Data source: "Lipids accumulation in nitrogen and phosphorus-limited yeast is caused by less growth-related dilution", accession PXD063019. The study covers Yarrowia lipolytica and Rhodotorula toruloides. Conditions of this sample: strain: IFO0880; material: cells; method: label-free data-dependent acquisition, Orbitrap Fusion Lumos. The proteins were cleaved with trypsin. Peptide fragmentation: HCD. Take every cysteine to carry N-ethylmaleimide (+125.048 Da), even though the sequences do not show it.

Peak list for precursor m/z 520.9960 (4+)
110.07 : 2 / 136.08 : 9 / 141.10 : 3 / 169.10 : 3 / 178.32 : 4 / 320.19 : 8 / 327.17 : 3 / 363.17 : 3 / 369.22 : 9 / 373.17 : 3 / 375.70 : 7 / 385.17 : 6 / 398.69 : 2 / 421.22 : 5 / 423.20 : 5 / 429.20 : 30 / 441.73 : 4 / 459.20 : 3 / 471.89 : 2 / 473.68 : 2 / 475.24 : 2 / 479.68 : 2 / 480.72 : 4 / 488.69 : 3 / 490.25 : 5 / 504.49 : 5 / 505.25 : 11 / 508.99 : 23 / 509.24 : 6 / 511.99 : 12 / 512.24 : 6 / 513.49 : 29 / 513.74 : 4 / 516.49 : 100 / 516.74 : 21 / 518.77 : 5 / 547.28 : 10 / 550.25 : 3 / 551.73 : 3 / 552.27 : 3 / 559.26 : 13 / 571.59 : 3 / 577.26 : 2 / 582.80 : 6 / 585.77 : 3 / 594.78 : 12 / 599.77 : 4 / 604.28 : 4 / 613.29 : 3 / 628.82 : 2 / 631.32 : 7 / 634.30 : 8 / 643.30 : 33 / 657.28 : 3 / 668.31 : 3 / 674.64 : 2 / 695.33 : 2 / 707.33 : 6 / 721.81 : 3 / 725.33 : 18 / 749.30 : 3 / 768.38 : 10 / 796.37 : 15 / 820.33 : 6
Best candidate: no peptide assigned